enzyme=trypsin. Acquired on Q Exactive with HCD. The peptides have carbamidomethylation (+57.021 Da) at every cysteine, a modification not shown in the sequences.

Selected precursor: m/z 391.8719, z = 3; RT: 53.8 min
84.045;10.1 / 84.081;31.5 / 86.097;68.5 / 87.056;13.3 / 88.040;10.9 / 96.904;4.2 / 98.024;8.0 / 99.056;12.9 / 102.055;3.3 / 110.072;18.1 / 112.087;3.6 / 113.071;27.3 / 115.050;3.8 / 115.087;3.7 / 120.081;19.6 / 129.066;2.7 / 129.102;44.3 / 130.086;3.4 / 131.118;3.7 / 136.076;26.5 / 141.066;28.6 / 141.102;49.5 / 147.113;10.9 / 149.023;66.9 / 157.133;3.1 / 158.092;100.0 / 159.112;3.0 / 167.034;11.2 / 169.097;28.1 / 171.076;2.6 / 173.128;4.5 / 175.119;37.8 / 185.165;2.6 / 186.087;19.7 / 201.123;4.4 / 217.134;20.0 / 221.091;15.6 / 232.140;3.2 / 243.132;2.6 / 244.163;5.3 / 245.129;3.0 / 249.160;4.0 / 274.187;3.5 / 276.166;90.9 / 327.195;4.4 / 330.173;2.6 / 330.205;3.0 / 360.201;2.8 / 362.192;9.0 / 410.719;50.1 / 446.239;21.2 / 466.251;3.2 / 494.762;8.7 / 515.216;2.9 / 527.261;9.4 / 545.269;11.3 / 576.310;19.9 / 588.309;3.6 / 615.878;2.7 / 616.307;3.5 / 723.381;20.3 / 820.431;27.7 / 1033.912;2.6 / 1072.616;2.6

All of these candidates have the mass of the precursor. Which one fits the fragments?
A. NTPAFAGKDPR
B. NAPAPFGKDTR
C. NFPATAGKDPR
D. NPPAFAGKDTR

The answer is B, NAPAPFGKDTR.

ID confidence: 99%
Assignments: imm. K-NH3 = 84.081, a1+ = 87.056, imm. D = 88.040, imm. R-NH3 = 112.087, imm. F = 120.081, int. AP-CO = 141.102, a2+ = 158.092, int. AP = 169.097, y1+ = 175.119, b2+ = 186.087, int. PF-CO = 217.134, int. PF = 245.129, y2+ = 276.166, y6++ = 362.192, y7++ = 410.719, y8++ = 446.239, y9++ = 494.762, int. PFGKD = 545.269, y5+ = 576.310, y6+ = 723.381, y7+ = 820.431